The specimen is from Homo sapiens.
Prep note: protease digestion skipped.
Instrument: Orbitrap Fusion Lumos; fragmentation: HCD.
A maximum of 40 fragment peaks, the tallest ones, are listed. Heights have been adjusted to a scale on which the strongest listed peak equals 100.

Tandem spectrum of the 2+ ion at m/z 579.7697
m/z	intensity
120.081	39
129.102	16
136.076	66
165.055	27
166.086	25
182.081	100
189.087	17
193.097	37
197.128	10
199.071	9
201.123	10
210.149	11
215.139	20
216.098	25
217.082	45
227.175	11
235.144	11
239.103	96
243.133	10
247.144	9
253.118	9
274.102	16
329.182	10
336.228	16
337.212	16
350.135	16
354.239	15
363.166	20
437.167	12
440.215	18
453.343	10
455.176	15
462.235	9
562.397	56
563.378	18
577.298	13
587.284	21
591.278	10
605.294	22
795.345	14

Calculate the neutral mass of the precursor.
The value is 1157.525 Da, the product of (m/z − 1.00728) and 2.

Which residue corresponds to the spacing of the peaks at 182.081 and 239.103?
The distance between the peaks is 57.022, which fits the residue mass of glycine (G), 57.021.

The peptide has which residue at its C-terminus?
Y = tyrosine.

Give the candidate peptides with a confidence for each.
EISQFVSEGY
Reliability: secure, 99%
Not ruled out: none

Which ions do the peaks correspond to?
182.081 → y1 +Y
239.103 → y2 +G
455.176 → y4 +SE
243.133 → b2 +EI
605.294 → b5 +SQF
350.135 → y3-H2O
437.167 → y4-H2O
440.215 → b4-H2O
587.284 → b5-H2O
215.139 → a2
577.298 → a5
189.087 → SE-CO internal
199.071 → SE-H2O internal
201.123 → IS internal
216.098 → SQ internal
217.082 → SE internal
247.144 → FV internal
274.102 → SEG internal
329.182 → ISQ internal
363.166 → SQF internal
462.235 → SQFV internal
120.081 → imm(F)
136.076 → imm(Y)

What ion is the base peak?
m/z 182.081 is identified as y1, representing the last residue (Y), charge 1+.

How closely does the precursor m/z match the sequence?
m/z calculated: 579.7693. Resulting error: +0.7 ppm.